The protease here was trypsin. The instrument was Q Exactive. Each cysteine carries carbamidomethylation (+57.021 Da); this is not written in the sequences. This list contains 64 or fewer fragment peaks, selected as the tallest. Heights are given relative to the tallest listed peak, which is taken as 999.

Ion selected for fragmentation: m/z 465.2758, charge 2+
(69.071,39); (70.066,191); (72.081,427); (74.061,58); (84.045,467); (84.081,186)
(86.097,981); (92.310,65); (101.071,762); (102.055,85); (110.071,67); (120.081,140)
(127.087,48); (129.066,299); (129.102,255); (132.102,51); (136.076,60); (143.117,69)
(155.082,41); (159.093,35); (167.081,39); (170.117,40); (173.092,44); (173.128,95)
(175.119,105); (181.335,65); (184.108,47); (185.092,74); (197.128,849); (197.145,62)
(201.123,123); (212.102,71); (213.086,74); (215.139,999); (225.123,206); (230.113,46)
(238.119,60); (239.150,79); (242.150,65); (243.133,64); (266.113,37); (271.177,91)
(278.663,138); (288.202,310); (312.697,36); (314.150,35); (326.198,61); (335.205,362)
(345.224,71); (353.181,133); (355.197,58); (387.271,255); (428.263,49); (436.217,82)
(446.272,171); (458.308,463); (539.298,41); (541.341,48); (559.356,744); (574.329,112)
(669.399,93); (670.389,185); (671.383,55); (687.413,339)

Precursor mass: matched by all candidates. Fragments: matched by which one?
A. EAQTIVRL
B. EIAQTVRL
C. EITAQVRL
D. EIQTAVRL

The answer is D. A count of matched b and y ions gives 3 for A, 5 for B, 5 for C and 7 for D.

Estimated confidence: 0.99
Identified fragments: 215.14 is a2 | 86.10 is imm. L/I | 101.07 is imm. Q | 559.36 is y5 | 84.05 is imm. E-H2O | 458.31 is y4 | 72.08 is imm. V | 335.21 is y6-H2O++ | 687.41 is y6 | 288.20 is y2 | 387.27 is y3 | 225.12 is b2-H2O | 670.39 is y6-NH3 | 353.18 is b3-H2O | 669.40 is y6-H2O | 271.18 is y2-NH3 | 102.06 is a1 | 212.10 is internal QT-H2O | 242.15 is internal IQ | 243.13 is b2 | 74.06 is imm. T | 132.10 is y1 | 428.26 is internal TAVR | 541.34 is y5-H2O | 230.11 is internal QT | 173.09 is internal TA | 155.08 is internal TA-H2O